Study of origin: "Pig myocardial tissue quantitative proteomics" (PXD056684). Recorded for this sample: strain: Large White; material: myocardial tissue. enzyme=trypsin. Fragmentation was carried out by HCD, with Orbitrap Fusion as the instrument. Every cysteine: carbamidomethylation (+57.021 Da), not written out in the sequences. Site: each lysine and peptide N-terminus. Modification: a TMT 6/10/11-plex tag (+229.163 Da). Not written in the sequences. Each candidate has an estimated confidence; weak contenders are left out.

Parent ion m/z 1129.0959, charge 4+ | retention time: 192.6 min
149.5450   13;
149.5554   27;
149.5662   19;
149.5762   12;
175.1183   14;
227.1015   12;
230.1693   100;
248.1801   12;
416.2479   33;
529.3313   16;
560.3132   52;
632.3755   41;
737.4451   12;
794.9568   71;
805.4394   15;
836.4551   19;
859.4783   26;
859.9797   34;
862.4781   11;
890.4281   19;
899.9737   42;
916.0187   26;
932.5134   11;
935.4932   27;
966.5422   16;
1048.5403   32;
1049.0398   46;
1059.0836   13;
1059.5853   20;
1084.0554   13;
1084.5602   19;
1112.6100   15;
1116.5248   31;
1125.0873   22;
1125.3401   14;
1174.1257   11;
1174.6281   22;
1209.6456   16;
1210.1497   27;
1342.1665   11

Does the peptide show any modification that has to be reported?
No, none to report.

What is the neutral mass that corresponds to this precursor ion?
It is 4512.354 Da, since (m/z − 1.00728) × 4 gives that value.

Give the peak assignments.
y1 = 175.1183, internal-PE = 227.1015, cleaved tag = 230.1693, b1 = 416.2479, b2 = 529.3313, y5 = 560.3132, b6++ = 632.3755, b8++ = 737.4451, b9++ = 794.9568, b4 = 805.4394, b10++ = 859.4783, b10++ iso1 = 859.9797, y9 = 890.4281, y15++ = 899.9737, b11++ = 916.0187, y16++ = 935.4932, b12++ = 966.5422, y18++ = 1048.5403, y18++ iso1 = 1049.0398, b14++ = 1059.0836, b14++ iso1 = 1059.5853, y19++ = 1084.0554, y19++ iso1 = 1084.5602, y11 = 1116.5248, b16++ = 1174.1257, b16++ iso1 = 1174.6281, b17++ = 1209.6456, b17++ iso1 = 1210.1497, y24++ = 1342.1665

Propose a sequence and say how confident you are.
WLFETKPLDELTGQTEAPEAPVKEPEASGDVQGTR (confident, 99%)

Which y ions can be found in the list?
y1, y5, y9, y11, y15, y16, y18, y19 and y24.